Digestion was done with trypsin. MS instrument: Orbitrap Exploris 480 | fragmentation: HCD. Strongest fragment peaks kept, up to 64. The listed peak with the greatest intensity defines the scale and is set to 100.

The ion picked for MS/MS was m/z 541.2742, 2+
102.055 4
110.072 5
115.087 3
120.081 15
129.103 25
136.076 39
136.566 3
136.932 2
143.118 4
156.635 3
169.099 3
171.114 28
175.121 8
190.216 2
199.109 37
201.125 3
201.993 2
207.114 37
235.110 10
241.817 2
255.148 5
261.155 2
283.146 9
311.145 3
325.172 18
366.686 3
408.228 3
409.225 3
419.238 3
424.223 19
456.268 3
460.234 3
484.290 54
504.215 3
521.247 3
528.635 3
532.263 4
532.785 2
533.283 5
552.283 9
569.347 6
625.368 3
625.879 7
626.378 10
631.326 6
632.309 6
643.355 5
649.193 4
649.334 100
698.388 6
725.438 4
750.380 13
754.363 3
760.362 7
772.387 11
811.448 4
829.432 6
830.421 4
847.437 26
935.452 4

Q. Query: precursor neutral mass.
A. 1080.534 Da, from (m/z − 1.00728) × 2.

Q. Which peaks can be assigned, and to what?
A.
- 261.16: y2 +NK
- 408.23: y3 +F
- 552.28: y5 +GS
- 649.33: y6 +P
- 325.17: y6^2
- 750.38: y7 +T
- 847.44: y8 +P
- 424.22: y8^2
- 235.11: b2 +YA
- 129.10: y1-H2O
- 631.33: y6-H2O
- 632.31: y6-NH3
- 829.43: y8-H2O
- 207.11: a2
- 532.26: p-H2O^2
- 169.10: int. AP
- 171.11: int. PT-CO
- 199.11: int. PT
- 120.08: immonium F
- 136.08: immonium Y

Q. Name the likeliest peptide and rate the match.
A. YAPTPGSFNK
Estimated probability: 99%

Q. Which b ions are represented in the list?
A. b2.

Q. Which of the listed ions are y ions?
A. y2, y3, y5, y6, y7 and y8.

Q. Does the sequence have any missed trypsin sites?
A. No, none.

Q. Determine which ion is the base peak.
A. The ion at m/z 649.334 is y6, corresponding to the last 6 residues (PGSFNK), charge 1+.